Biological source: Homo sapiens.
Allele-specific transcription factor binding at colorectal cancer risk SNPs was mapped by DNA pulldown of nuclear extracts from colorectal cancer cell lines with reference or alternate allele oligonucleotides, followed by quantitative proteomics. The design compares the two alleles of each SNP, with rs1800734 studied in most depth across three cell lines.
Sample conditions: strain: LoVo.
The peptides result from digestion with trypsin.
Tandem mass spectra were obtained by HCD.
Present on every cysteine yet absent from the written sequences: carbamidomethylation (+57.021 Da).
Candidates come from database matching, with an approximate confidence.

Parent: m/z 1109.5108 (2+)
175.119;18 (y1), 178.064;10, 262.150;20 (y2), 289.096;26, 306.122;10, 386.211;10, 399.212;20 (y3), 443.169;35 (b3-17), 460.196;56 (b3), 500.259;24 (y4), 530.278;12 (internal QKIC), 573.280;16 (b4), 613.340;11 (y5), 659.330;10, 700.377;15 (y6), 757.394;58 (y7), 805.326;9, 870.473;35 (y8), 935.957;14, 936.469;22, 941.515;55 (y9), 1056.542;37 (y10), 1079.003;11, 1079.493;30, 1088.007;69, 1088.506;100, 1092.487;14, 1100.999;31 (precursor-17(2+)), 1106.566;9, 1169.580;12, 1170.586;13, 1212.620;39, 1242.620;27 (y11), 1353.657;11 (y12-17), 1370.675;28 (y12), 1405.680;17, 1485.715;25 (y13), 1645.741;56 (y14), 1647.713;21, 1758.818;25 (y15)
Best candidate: [Carbamyl]-CQKICDQWDALGSLTHSR
Match probability: 0.95
Mods: carbamylation on the N-terminus
Calculated mass: 2217.0055 Da
Error: +0.7 ppm
Intensity explained: 58%
Bonds covered: 15 of 17
Protein: Alpha-actinin-4 (ACTN4, O43707)
Location: 495-512
Species: Homo sapiens
Neutral mass: 2217.007 Da
Residues the ladder does not order: C1-K3